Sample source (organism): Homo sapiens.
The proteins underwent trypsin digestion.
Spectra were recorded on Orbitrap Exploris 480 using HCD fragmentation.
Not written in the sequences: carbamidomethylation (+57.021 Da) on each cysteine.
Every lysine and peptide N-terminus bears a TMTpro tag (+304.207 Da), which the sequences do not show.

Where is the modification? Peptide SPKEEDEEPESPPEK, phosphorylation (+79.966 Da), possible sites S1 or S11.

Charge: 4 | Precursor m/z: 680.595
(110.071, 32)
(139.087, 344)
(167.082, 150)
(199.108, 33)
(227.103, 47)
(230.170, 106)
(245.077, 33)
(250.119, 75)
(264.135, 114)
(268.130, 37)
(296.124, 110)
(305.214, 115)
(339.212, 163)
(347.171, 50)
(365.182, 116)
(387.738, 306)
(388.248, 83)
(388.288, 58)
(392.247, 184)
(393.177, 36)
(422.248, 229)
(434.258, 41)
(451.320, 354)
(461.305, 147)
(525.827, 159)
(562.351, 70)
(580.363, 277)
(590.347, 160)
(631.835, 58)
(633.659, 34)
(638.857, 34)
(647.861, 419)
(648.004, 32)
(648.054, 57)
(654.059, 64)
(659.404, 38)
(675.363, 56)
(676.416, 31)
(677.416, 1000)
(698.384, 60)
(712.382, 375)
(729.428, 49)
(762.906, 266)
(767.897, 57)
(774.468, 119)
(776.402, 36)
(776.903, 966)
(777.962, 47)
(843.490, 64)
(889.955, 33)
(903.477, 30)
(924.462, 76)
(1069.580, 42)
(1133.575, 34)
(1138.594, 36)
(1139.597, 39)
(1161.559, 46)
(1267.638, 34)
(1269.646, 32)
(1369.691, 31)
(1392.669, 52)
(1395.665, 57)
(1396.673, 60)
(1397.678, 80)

Answer: S11 (SPKEEDEEPES(ph)PPEK). Ion(s) b6²⁺ at 647.861, b7²⁺ at 712.382 and b8²⁺ at 776.903: match for S11, no match for S1.

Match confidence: very high
Ions assigned:
mz,ion
451.32,y1
580.36,y2
677.42,y3
339.21,y3²⁺
774.47,y4
387.74,y4²⁺
392.25,b1
461.31,b3²⁺
525.83,b4²⁺
590.35,b5²⁺
647.86,b6²⁺
712.38,b7²⁺
776.90,b8²⁺
889.96,b10²⁺
562.35,y2-H2O
659.40,y3-H2O
843.49,y5-H3PO4
422.25,y5-H3PO4²⁺
1069.58,y7-H3PO4
638.86,b6-H2O²⁺
767.90,b8-H2O²⁺
924.46,b11-H3PO4²⁺
199.11,internal EP-CO
227.10,internal EP
245.08,internal ED
903.48,internal PKEED
305.21,cleaved tag